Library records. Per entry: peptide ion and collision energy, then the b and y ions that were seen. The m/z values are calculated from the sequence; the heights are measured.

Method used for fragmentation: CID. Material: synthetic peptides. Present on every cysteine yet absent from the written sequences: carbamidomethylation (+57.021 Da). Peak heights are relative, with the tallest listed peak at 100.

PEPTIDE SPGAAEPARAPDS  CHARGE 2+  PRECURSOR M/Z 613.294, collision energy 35
185.0921 1 b2
221.0768 1 y2
242.1135 5 b3
313.1506 7 b4
318.1296 6 y3
357.1825 2 y7^2
384.1878 9 b5
389.1667 4 y4
419.2143 1 b9^2
421.7038 1 y8^2
454.7329 1 b10^2
457.2223 1 y9^2
492.7409 1 y10^2
503.2592 3 b11^2
513.2303 26 b6
521.2516 3 y11^2
545.2678 4 y5
560.7727 24 b12^2
569.7780 9 y12^2
616.3049 1 y6
681.3203 2 b8
713.3577 100 y7
837.4213 7 b9
842.4003 28 y8
908.4584 14 b10
913.4374 32 y9
984.4745 4 y10
1005.5112 1 b11
1041.4960 7 y11
1120.5382 1 b12
1138.5487 1 y12

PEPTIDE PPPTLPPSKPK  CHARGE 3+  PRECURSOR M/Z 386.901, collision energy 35
147.1128 1 y1
195.1128 1 b2
278.6763 2 y5^2
292.1656 1 b3
327.2027 100 y6^2
372.2605 3 y3
383.7447 1 y7^2
393.2133 5 b4
434.2686 1 y8^2
458.2686 1 b9^2
459.2926 5 y4
482.7949 9 y9^2
506.2973 90 b5
531.3213 7 y10^2
556.3453 57 y5
603.3501 1 b6
653.3981 9 y6
766.4822 1 y7
787.4349 1 b8
915.5298 1 b9

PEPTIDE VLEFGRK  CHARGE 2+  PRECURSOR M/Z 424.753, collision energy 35
147.1128 1 y1
213.1598 29 b2
254.1555 1 y4^2
303.2139 1 y2
318.6768 18 y5^2
342.2024 8 b3
351.7003 1 b6^2
360.2354 10 y3
375.2189 37 y6^2
489.2708 3 b4
507.3038 42 y4
546.2922 1 b5
636.3464 100 y5
702.3933 5 b6
749.4304 6 y6

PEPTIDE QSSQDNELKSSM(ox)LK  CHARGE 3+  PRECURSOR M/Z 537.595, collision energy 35
216.0979 6 b2
260.1969 2 y2
291.1518 1 y5^2
303.1299 4 b3
355.1993 16 y6^2
407.2323 3 y3
411.7413 29 y7^2
431.1885 2 b4
476.2626 10 y8^2
494.2643 6 y4
515.7437 8 b9^2
533.2841 18 y9^2
546.2155 1 b5
559.2596 1 b10^2
581.2963 22 y5
590.7975 100 y10^2
654.8268 16 y11^2
660.2584 3 b6
676.2933 1 b12^2
698.3428 31 y12^2
709.3913 6 y6
732.8354 3 b13^2
741.8589 12 y13^2
789.3010 1 b7
822.4753 3 y7
902.3850 1 b8
1065.5609 1 y9
1180.5878 1 y10

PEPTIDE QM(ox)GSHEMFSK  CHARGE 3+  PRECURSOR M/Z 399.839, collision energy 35
147.1128 2 y1
191.1103 1 y3^2
234.1448 2 y2
256.6305 4 y4^2
276.1013 2 b2
279.1105 4 b5^2
321.1518 1 y5^2
333.1227 1 b3
343.6318 5 b6^2
381.2133 28 y3
389.6812 8 y6^2
409.1520 1 b7^2
420.1548 1 b4
433.1973 7 y7^2
461.7080 100 y8^2
482.6862 1 b8^2
512.2537 10 y4
535.2257 11 y9^2
557.2137 1 b5
641.2963 7 y5
686.2562 1 b6
817.2968 1 b7
964.3652 1 b8

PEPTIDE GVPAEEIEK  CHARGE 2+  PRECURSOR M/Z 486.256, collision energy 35
147.1128 1 y1
157.0972 10 b2
254.1499 1 b3
276.1554 1 y2
324.1660 1 y5^2
325.1870 3 b4
359.6845 1 y6^2
389.2395 1 y3
454.2296 2 b5
457.7451 1 y8^2
518.2820 4 y4
583.2722 1 b6
647.3246 6 y5
696.3563 1 b7
718.3618 6 y6
815.4146 100 y7
825.3989 4 b8

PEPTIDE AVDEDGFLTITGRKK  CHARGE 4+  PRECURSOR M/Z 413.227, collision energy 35
138.1075 1 y2^2
144.4411 1 y3^3
147.1128 1 y1
171.1128 10 b2
197.1309 1 y5^3
216.1581 1 y3^2
268.5081 5 y7^3
275.2078 1 y2
286.1397 2 b3
295.1927 2 y5^2
306.2028 31 y8^3
351.7347 10 y6^2
355.2256 11 y9^3
374.2328 5 y10^3
402.2585 67 y7^2
412.5751 1 y11^3
415.1823 1 b4
431.3089 1 y3
455.5893 3 y12^3
458.8005 76 y8^2
488.3304 67 y4
493.9316 100 y13^3
501.9316 4 b14^3
526.9544 4 y14^3
530.2093 3 b5
532.3348 9 y9^2
560.8455 5 y10^2
587.2308 20 b6
589.3780 2 y5
618.3589 8 y11^2
688.3463 1 b13^2
734.2991 14 b7
740.3937 1 y13^2
752.3937 1 b14^2
803.5098 1 y7
847.3832 1 b8
948.4309 1 b9

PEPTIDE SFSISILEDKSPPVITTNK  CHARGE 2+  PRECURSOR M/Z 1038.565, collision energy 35
322.1397 1 b3
362.2034 4 y3
435.2238 2 b4
463.2511 16 y4
522.2559 3 b5
576.3351 15 y5
600.3351 3 y11^2
604.3139 3 b11^2
635.3399 5 b6
652.8403 5 b12^2
675.4036 3 y6
701.3666 2 b13^2
721.3985 3 y13^2
748.4240 2 b7
772.4564 8 y7
807.4429 4 b15^2
857.9667 1 b16^2
869.5091 100 y8
877.9985 6 y16^2
921.5146 13 y17^2
956.5411 96 y9
965.5120 15 b18^2
992.4935 15 b9
995.0488 1 y18^2
1084.6361 40 y10
1120.5885 39 b10
1199.6631 29 y11
1207.6205 67 b11
1304.6732 36 b12
1328.7056 26 y12
1401.7261 1 b13
1441.7897 35 y13
1500.7944 17 b14
1554.8738 4 y14
1613.8785 15 b15
1641.9058 7 y15
1714.9261 4 b16
1815.9739 4 b17
1930.0168 3 b18